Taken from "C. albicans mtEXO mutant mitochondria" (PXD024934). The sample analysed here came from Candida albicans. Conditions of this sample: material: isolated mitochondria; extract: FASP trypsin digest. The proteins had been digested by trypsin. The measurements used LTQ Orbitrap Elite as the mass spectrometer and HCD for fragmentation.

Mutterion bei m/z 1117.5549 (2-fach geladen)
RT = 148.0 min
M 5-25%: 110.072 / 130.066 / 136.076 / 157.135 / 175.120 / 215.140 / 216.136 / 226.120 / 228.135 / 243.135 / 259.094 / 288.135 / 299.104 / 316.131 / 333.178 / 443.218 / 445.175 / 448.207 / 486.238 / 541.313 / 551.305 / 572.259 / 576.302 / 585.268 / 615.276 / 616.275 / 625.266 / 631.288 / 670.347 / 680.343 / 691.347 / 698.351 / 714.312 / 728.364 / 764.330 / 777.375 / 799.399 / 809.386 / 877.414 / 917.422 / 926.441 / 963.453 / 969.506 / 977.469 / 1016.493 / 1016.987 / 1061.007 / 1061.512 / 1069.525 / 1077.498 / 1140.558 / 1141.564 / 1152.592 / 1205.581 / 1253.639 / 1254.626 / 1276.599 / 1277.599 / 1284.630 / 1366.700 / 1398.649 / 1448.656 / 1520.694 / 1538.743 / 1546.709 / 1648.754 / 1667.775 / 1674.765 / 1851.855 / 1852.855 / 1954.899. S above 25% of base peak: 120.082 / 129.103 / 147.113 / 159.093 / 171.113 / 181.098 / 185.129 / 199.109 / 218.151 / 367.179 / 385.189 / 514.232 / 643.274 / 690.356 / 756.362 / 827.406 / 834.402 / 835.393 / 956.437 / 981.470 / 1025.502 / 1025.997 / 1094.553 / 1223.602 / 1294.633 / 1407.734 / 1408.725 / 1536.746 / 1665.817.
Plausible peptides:
1) LAPTWEELAEIFGSNKDDAK (firm)
Mods: none
Chemical formula: C100H152N24O34
Monoisotopic mass: 2233.0903 Da
Mass error: +2.2 ppm
Share of listed intensity explained: 75%
Bonds covered: 17 of 19
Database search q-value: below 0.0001
Observed mass: 2233.095 Da
Explained peaks: imm F at 120.082; y1-H2O+ at 129.103; y1+ at 147.113; a2+ at 157.135; imm W at 159.093; internal-PT-CO at 171.113; internal-PT-H2O at 181.098; b2+ at 185.129; internal-PT at 199.109; internal-EL-CO at 215.140; y2+ at 218.151; internal-EL at 243.135; internal-EE at 259.094; internal-TW at 288.135; internal-WE at 316.131; y3+ at 333.178; internal-PTW-H2O at 367.179; internal-PTW at 385.189; internal-EELA at 443.218; internal-WEE at 445.175; y4+ at 448.207; internal-PTWE at 514.232; b5-H2O+ at 551.305; y5+ at 576.302; internal-PTWEE at 643.274; b6-H2O+ at 680.343; b6+ at 698.351; internal-PTWEEL at 756.362; y7+ at 777.375; a7+ at 799.399; b7-H2O+ at 809.386; b7+ at 827.406; y8+ at 834.402; y16-H2O++ at 917.422; y16++ at 926.441; y9-H2O+ at 963.453; y9+ at 981.470; y18-H2O++ at 1016.493; y18-NH3++ at 1016.987; y18++ at 1025.502; y18++ M+1 at 1025.997; y19++ at 1061.007; y19++ M+1 at 1061.512; y10+ at 1094.553; b10+ at 1140.558; b10+ M+1 at 1141.564; y11-H2O+ at 1205.581; y11+ at 1223.602; b11+ at 1253.639; y12-H2O+ at 1276.599; y12-NH3+ at 1277.599; y12+ at 1294.633; y13+ at 1407.734; y14+ at 1536.746; y15-NH3+ at 1648.754; y15+ at 1665.817; y16+ at 1851.855; y16+ M+1 at 1852.855